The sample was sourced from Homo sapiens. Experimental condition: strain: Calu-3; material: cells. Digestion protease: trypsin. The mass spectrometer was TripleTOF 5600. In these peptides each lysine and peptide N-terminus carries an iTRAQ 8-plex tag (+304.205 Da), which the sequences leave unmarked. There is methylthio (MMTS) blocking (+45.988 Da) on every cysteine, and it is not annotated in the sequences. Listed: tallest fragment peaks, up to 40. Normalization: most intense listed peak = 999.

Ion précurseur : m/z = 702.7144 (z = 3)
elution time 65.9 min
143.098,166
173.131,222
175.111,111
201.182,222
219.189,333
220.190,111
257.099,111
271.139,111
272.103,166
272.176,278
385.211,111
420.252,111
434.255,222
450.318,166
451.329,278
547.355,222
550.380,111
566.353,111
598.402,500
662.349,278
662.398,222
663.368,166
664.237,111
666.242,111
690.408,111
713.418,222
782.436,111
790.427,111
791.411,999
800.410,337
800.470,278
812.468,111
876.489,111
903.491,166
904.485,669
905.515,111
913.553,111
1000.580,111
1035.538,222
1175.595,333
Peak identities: 713.418: y3+ | 1000.580: y6+ | 434.255: b1+ | 791.411: b4+ | 904.485: b5+ | 1035.538: b6+ | 782.436: y4-H2O+ | 1175.595: b8-H2O+
Sequence: ELDELMASLSDFK (prob. 0.99)
Molecular formula: C79[13C]14H152N20[15N]2O30S
Error: +1.8 ppm
Explained intensity: 33%
Cleavages seen: 6 of 12
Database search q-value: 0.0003
From protein: Paxillin (PXN, P49023)
Taxon: Homo sapiens
Precursor neutral mass: 2105.121 Da